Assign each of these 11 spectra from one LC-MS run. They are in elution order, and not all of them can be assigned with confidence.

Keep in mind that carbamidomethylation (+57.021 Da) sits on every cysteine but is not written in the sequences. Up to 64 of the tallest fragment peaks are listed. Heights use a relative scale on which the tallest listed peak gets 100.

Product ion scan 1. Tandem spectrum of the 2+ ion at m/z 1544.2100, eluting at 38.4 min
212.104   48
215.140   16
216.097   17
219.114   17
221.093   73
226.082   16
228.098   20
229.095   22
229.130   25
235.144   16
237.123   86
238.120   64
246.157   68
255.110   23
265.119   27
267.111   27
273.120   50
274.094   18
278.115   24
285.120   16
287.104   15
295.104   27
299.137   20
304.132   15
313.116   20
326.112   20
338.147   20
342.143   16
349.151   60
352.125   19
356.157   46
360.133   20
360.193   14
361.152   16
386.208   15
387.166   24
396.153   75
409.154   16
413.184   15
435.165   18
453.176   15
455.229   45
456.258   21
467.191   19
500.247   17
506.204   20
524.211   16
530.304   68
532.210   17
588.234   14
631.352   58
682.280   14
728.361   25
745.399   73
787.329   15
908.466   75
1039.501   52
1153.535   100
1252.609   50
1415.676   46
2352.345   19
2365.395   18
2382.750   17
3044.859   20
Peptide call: ITYGQGSGTAVYNNNMYVNMYNTGNIAR via the M+1 peak
P(correct): 80%
Alternative assignments: something else - 20%
Annotated peaks: y10+ at 1153.535 | y8+ at 908.466 | y7+ at 745.399 | y5+ at 530.304 | y2+ at 246.157 | internal YGQ at 349.151 | y6+ at 631.352 | y9+ at 1039.501 | internal QGS at 273.120 | y11+ at 1252.609 | y12+ at 1415.676 | y7-NH3+ at 728.361 | y2-NH3+ at 229.130 | internal NTGN at 387.166 | internal QGS-H2O at 255.110 | y4-NH3+ at 456.258 | internal YNNN at 506.204 | internal NNM at 360.133 | internal NMY at 409.154 | b2+ at 215.140 | b3-H2O+ at 360.193

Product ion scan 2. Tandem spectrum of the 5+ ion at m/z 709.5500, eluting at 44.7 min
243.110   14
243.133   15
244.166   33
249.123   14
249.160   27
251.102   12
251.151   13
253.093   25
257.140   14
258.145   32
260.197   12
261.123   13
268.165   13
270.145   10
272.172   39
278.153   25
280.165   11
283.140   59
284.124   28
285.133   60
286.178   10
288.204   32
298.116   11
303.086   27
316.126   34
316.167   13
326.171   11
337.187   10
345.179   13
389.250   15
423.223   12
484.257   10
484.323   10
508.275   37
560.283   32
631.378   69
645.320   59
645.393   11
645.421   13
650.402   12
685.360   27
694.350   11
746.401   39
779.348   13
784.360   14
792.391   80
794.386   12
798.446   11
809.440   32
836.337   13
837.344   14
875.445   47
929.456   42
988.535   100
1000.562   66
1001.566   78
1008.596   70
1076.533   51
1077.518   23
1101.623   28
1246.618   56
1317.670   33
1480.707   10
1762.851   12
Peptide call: VIPDWKEQEWDPEKPNAYAGIFHFHFWR via the M+1 peak
P(correct): 90%
Chemical formula: C171H228N42O42; Explained intensity: 26%; Taxon: Homo sapiens
Annotated peaks: y5+ at 792.391 | y4+ at 645.320 | internal PNA at 283.140 | y9+ at 1246.618 | y7+ at 1076.533 | y6+ at 929.456 | y3+ at 508.275 | y10+ at 1317.670 | internal PDWKEQ at 784.360 | y14+ at 1762.851 | internal IPD at 326.171 | y11+ at 1480.707

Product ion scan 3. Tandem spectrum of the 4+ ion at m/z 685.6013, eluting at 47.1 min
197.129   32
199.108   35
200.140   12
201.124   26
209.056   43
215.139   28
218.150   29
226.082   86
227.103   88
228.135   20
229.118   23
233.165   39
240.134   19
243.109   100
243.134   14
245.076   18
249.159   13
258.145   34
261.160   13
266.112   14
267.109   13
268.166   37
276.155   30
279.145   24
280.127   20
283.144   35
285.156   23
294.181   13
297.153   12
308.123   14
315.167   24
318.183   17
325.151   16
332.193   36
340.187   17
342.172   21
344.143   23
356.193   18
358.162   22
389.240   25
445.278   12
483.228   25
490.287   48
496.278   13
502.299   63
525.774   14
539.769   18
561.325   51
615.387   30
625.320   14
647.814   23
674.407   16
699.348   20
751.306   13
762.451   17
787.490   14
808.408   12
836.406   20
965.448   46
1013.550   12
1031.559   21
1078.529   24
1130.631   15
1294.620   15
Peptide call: LTAFEHHEIFSYPEIYFLGLNAK
P(correct): 99%
Chemical formula: C132H187N29O35; Explained intensity: 37%; Taxon: Homo sapiens
Annotated peaks: y5+ at 502.299 | b8+ at 965.448 | b3-H2O+ at 268.166 | y3+ at 332.193 | b2-H2O+ at 197.129 | y6+ at 615.387 | y2+ at 218.150 | b2+ at 215.139 | y2-NH3+ at 201.124 | b8++ at 483.228 | b9+ at 1078.529 | y3-NH3+ at 315.167 | b11-H2O++ at 647.814 | internal GLN at 285.156 | b7+ at 836.406 | b6+ at 699.348 | b9++ at 539.769 | internal GLNA at 356.193 | internal FLG at 318.183 | y7+ at 762.451 | internal PEI at 340.187 | b11-H2O+ at 1294.620 | y4+ at 445.278 | a7+ at 808.408 | y2-H2O+ at 200.140

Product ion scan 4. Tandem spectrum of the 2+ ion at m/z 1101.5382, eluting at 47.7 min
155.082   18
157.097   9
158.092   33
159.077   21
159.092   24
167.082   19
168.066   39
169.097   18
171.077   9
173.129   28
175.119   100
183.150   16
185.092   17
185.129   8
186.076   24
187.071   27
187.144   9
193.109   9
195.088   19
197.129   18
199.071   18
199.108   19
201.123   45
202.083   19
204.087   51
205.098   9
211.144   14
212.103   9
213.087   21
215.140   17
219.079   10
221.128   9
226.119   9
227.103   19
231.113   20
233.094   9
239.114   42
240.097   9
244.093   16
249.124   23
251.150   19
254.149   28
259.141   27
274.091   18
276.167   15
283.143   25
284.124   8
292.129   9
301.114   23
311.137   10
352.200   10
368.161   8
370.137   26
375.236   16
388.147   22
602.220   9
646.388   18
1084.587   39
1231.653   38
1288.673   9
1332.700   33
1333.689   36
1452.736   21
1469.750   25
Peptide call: DAGGSMTIHTFGAYFGLTVTR
P(correct): 99%
Chemical formula: C98H148N26O30S; Explained intensity: 41%; Taxon: Homo sapiens
Annotated peaks: y1+ at 175.119 | y10+ at 1084.587 | y11+ at 1231.653 | y12+ at 1332.700 | y1-NH3+ at 158.092 | b2+ at 187.071 | y2-NH3+ at 259.141 | b5-H2O+ at 370.137 | y13+ at 1469.750 | b4+ at 301.114 | b5+ at 388.147 | a2+ at 159.077 | y13-NH3+ at 1452.736 | internal GGS at 202.083 | y6+ at 646.388 | b3+ at 244.093 | y3+ at 375.236 | y2+ at 276.167 | internal TIH at 352.200 | b7-H2O+ at 602.220 | internal GAY at 292.129 | internal YFG at 368.161

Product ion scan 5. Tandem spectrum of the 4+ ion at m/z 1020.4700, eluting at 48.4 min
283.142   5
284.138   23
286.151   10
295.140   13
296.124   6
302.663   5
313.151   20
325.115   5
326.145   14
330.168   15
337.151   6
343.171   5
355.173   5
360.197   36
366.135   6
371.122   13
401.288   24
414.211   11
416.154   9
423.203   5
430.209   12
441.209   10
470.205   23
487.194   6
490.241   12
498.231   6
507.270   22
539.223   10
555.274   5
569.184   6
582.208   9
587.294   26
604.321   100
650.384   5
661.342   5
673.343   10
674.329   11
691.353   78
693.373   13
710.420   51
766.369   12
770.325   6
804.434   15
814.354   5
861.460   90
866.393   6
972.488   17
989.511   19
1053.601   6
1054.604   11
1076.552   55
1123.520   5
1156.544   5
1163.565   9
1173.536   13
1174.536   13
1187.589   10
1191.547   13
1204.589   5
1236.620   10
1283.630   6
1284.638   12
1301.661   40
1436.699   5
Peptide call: YLTLTHSCNTPWADN[Deamidated]WLVDTGDSEPQSQGLSPFGQR
P(correct): 60%
Alternative assignments: YLTLTHSCNTPWADNWLVDTGDSEPQSQGLSPFGQR via the M+1 peak - 30%
Taxon: Homo sapiens
Annotated peaks (best match): y5+ at 604.321 | y8+ at 861.460 | y6+ at 691.353 | y10+ at 1076.552 | y12+ at 1301.661 | y3+ at 360.197 | y5-NH3+ at 587.294 | internal PWAD at 470.205 | internal PW at 284.138 | y4+ at 507.270 | internal NTP at 313.151 | y9+ at 989.511 | y9-NH3+ at 972.488 | y7+ at 804.434 | internal THS at 326.145 | b10-NH3+ at 1174.536 | b10-H2O+ at 1173.536 | b10+ at 1191.547 | internal NTP-H2O at 295.140 | internal PFGQ at 430.209 | y4-NH3+ at 490.241 | y12-NH3+ at 1284.638 | y6-NH3+ at 674.329 | internal PQSQ at 441.209 | y6-H2O+ at 673.343 | y11-NH3+ at 1187.589 | y2-NH3+ at 286.151 | y12-H2O+ at 1283.630 | internal PQSQG at 498.231 | y5++ at 302.663 | y3-NH3+ at 343.171 | y11+ at 1204.589

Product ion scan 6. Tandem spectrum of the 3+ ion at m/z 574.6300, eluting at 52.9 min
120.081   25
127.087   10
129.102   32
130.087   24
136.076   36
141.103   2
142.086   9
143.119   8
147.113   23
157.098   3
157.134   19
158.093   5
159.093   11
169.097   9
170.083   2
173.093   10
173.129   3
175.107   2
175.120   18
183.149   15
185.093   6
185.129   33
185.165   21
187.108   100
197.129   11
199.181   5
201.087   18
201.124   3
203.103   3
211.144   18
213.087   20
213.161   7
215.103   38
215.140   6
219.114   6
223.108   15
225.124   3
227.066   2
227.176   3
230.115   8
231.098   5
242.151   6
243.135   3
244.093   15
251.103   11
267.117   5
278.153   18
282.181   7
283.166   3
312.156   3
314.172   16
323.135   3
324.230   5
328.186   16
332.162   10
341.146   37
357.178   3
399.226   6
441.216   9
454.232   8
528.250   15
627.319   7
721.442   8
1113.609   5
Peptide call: DVLAEIPDQLVSYMK via the M+1 peak
P(correct): 55%
Alternative assignments: DVLAEIPDQ[Deamidated]LVSYMK - 30%
Taxon: Homo sapiens
Annotated peaks (best match): a2+ at 187.108 | b2+ at 215.103 | internal PDQ at 341.146 | imm(Y) at 136.076 | y1-H2O+ at 129.102 | y1-NH3+ at 130.087 | y1+ at 147.113 | y2+ at 278.153 | b3+ at 328.186 | internal LAE at 314.172 | y4+ at 528.250 | y3+ at 441.216 | internal IPDQ at 454.232 | y5+ at 627.319 | b4+ at 399.226 | internal DQL at 357.178

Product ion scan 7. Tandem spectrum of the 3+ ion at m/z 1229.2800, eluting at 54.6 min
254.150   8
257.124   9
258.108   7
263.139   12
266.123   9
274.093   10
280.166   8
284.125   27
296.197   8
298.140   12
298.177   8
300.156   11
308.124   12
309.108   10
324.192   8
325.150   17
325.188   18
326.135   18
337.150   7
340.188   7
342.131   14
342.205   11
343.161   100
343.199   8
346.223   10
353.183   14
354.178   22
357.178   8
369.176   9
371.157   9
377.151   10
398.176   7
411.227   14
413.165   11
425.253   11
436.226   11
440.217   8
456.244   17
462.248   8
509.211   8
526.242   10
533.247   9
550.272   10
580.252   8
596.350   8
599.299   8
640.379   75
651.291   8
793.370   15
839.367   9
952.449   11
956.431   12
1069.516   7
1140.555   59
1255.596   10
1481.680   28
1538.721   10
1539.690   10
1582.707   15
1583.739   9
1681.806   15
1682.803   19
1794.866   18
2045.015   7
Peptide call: NLDILEGAITSAADQGAHIIVTPEDAIYGWNFNR via the M+1 peak
P(correct): 80%
Alternative assignments: NLDILEGAITSAADQ[Deamidated]GAHIIVTPEDAIYGWNFNR - 10%
Taxon: Homo sapiens
Annotated peaks (best match): b3+ at 343.161 | y9+ at 1140.555 | y12+ at 1481.680 | y14+ isotope at 1682.803 | y15+ at 1794.866 | b3-NH3+ at 326.135 | b4+ at 456.244 | b3-H2O+ at 325.150 | y14+ at 1681.806 | y13+ at 1582.707 | y6+ at 793.370 | internal PED at 342.131 | y7+ at 956.431 | internal LEG at 300.156 | y3+ at 436.226 | internal PEDA at 413.165 | y4+ at 550.272 | y10+ at 1255.596 | internal GAH at 266.123 | internal QGA at 257.124 | y4-NH3+ at 533.247 | internal VTP at 298.177 | internal GAIT at 343.199 | internal VTP-H2O at 280.166 | internal EGA at 258.108 | y8+ at 1069.516 | y17+ at 2045.015

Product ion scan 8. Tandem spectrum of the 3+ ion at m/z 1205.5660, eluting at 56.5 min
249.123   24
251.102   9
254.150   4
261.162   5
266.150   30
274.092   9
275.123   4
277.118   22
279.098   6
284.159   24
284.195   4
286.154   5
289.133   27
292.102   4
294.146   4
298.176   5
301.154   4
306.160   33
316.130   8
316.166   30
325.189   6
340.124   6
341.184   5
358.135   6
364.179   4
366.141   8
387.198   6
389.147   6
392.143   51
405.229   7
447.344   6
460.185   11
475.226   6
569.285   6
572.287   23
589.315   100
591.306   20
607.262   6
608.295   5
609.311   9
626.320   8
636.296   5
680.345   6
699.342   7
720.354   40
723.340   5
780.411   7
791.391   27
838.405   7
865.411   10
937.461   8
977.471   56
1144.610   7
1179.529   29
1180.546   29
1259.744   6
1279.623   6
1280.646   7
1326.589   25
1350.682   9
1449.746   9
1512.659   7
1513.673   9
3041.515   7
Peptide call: LTQNDVGHPFAVAVFEDYVWFSDWAMPSVMR
P(correct): 90%
Chemical formula: C168H236N40O46S2; Explained intensity: 74%; Taxon: Homo sapiens
Annotated peaks: y5+ at 589.315 | y8+ at 977.471 | internal FED at 392.143 | y6+ at 720.354 | y2+ at 306.160 | internal PSV-H2O at 266.150 | internal PFA at 316.166 | y10+ at 1179.529 | y2-NH3+ at 289.133 | y7+ at 791.391 | y11+ at 1326.589 | internal FE-CO at 249.123 | internal PSV at 284.159 | y5-NH3+ at 572.287 | internal FE at 277.118 | internal SDWA at 460.185 | b8+ at 865.411 | b14+ at 1449.746 | internal DY-CO at 251.102 | b13+ at 1350.682 | b26++ at 1513.673 | internal MPS at 316.130 | y3+ at 405.229 | y12+ at 1512.659 | internal DY at 279.098 | internal SDW at 389.147 | b3-H2O+ at 325.189 | internal QND at 358.135 | y4-NH3+ at 475.226 | y7-H2O++ at 387.198 | y5-H2O++ at 286.154

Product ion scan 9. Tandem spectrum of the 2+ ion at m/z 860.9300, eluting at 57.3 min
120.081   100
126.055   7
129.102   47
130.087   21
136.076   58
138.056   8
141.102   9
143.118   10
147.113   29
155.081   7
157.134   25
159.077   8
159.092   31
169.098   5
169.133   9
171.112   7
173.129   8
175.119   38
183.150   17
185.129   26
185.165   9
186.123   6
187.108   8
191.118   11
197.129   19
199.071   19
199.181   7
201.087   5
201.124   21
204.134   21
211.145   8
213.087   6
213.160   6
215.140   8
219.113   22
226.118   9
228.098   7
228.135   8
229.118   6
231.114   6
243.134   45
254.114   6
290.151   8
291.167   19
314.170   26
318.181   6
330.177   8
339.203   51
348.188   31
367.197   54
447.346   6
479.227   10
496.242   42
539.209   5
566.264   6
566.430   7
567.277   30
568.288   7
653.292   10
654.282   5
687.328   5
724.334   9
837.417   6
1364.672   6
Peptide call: [Gln->pyro-Glu]-QAALEAFAVLASSMGSGK
P(correct): 99%
Chemical formula: C75H121N19O25S; Explained intensity: 52%; Taxon: Homo sapiens
Annotated peaks: imm(F) at 120.081 | b4+ at 367.197 | a4+ at 339.203 | y1-H2O+ at 129.102 | b5+ at 496.242 | y4+ at 348.188 | b6+ at 567.277 | y1+ at 147.113 | internal ALE at 314.170 | y1-NH3+ at 130.087 | y2+ at 204.134 | y3+ at 291.167 | y5+ at 479.227 | y7+ at 653.292 | a3+ at 226.118 | y8+ at 724.334 | y4-H2O+ at 330.177 | internal AFA at 290.151 | y2-NH3+ at 187.108 | a2+ at 155.081 | y9+ at 837.417 | internal FAV at 318.181 | b3+ at 254.114 | y6+ at 566.264 | y2-H2O+ at 186.123

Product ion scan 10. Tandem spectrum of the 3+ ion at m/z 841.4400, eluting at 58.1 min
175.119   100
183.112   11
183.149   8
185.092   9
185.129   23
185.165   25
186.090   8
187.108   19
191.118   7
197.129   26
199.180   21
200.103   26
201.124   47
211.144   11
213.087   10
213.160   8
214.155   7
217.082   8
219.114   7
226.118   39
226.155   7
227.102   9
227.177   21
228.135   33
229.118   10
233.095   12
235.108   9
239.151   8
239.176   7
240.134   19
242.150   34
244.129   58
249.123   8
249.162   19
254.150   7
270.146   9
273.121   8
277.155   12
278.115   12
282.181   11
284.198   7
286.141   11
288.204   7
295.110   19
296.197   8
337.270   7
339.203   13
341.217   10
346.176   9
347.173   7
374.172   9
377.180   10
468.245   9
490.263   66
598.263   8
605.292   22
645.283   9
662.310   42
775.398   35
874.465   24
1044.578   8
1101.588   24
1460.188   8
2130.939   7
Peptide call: EMAQSIFM[Oxidation]AGILIGGLVLGDLSDR
P(correct): 60%
Alternative assignments: EM[Oxidation]AQSIFMAGILIGGLVLGDLSDR - 30%
Taxon: Homo sapiens
Annotated peaks (best match): y1+ at 175.119 | y4+ at 490.263 | y6+ at 662.310 | y7+ at 775.398 | internal AGI at 242.150 | internal IGG at 228.135 | y11+ at 1101.588 | y8+ at 874.465 | y5+ at 605.292 | a2+ at 233.095 | internal LGD at 286.141 | internal LIGG at 341.217 | y3+ at 377.180 | y6-NH3+ at 645.283 | y10+ at 1044.578 | y2-NH3+ at 273.121 | internal GIL at 284.198

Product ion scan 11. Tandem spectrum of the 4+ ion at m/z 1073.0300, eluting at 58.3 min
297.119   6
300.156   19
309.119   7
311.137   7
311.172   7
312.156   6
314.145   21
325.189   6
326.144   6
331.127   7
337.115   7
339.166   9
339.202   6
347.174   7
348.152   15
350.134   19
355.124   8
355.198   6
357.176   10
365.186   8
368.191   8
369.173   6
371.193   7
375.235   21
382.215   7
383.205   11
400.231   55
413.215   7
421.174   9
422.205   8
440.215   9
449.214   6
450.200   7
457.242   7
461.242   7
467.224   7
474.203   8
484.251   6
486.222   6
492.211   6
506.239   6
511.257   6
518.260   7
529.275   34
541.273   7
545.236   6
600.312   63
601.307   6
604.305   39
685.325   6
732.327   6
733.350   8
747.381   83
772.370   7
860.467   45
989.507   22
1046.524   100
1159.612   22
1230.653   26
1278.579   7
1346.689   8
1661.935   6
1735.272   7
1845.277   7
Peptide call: GLSQAFELDQQAFSVGLNQAIAFTGDAYDAIGELFAEQPR via the M+1 peak
P(correct): 85%
Alternative assignments: something else - 15%
Chemical formula: C192H287N49O63; Explained intensity: 71%; Taxon: Homo sapiens
Annotated peaks: y9+ at 1046.524 | y6+ at 747.381 | y5+ at 600.312 | y3+ at 400.231 | y7+ at 860.467 | b6+ at 604.305 | y4+ at 529.275 | y11+ at 1230.653 | y8+ at 989.507 | y10+ at 1159.612 | internal NQA at 314.145 | internal DAY at 350.134 | internal DAI at 300.156 | y3-NH3+ at 383.205 | internal LDQ at 357.176 | b5-NH3+ at 440.215 | internal FTGD at 421.174 | y6-H2O++ at 365.186 | b4-H2O+ at 368.191 | b7+ at 733.350 | b5+ at 457.242 | internal AFEL at 461.242 | internal GLNQ at 413.215 | internal QAF at 347.174 | internal AIGE at 371.193 | internal ELDQ at 486.222 | b4-NH3+ at 369.173

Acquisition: This sample is of Homo sapiens origin. Sample conditions: material: urinary exosomes. Digested with trypsin. Ions fragmented via HCD.